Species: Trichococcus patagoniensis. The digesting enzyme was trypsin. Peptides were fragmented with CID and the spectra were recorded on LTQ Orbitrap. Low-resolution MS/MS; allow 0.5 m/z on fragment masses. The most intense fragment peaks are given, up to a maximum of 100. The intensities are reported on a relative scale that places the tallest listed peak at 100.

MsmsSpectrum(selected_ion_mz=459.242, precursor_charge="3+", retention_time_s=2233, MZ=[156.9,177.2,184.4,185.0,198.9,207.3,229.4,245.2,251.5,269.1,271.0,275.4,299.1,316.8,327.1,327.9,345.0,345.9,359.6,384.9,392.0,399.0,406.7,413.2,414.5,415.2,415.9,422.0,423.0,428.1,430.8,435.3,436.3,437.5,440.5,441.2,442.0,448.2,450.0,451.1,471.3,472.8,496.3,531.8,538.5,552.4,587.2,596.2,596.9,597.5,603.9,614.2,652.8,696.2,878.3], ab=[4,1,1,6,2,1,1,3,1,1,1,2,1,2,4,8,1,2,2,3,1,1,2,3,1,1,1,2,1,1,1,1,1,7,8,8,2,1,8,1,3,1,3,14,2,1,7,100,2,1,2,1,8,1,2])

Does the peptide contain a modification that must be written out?
No modification to report.

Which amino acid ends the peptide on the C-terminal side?
The residue is lysine (K).

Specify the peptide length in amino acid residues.
Its length is 12 residues.

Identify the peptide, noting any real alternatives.
ALEAIMDELDKK
Conf.: near certain

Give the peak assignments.
156.9 a2, 185.0 b2, 384.9 b4, 496.3 y8^2+, 531.8 y9^2+, 587.2 y10-H2O^2+, 596.2 y10^2+, 652.8 y11^2+